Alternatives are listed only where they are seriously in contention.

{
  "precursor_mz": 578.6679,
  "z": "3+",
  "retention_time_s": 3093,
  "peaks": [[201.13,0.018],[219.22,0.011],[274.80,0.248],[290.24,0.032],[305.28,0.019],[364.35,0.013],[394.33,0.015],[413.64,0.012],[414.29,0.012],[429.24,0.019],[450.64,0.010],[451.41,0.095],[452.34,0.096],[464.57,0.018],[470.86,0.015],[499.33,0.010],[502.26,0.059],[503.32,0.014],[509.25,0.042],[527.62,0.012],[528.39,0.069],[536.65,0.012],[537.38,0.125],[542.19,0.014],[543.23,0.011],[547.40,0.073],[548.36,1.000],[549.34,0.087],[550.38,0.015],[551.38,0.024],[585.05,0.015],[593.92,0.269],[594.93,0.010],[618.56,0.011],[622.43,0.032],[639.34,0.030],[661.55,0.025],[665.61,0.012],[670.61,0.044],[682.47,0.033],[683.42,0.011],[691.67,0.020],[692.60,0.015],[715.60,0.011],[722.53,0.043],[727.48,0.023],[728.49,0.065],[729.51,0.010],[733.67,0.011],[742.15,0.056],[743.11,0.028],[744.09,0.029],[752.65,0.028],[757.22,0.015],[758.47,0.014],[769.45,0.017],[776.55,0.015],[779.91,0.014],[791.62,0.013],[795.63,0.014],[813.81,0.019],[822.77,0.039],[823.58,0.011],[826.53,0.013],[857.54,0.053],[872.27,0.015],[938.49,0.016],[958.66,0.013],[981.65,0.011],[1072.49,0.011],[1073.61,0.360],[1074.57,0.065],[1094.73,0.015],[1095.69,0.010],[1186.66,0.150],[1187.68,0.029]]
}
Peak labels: y1 = 451.41, y2 = 548.36, y2^2+ = 274.80, y3 = 661.55, b1 = 452.34, b3 = 728.49, b4 = 857.54, b6 = 1073.61, b7 = 1186.66, b7^2+ = 593.92, b2-H2O = 547.40, b6-H2O^2+ = 528.39, a2 or b6^2+ = 537.38, y2 13C = 549.34, b3 13C = 729.51, b6 13C = 1074.57, b7 13C = 1187.68
Best match: [iTRAQ8plex]-FLYETDIPK[iTRAQ8plex]
Match probability: 99%
Theoretical neutral mass: 1732.9861 Da
Mass error: -2.4 ppm
Share of listed intensity explained: 71%
Cleavages seen: 6 of 8
Neutral mass: 1732.982 Da
Stretches of unproven order: L2-Y3, T5-D6

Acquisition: In terms of species, the sample is from Rattus rattus. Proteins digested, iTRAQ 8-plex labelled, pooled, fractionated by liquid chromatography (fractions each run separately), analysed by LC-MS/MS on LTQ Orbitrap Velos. Experimental condition: material: INS-1E insulinoma cells; strain: INS-1E. The peptides result from digestion with trypsin. Instrument and fragmentation method: LTQ Orbitrap Velos, CID. Fragment tolerance: 0.5 m/z.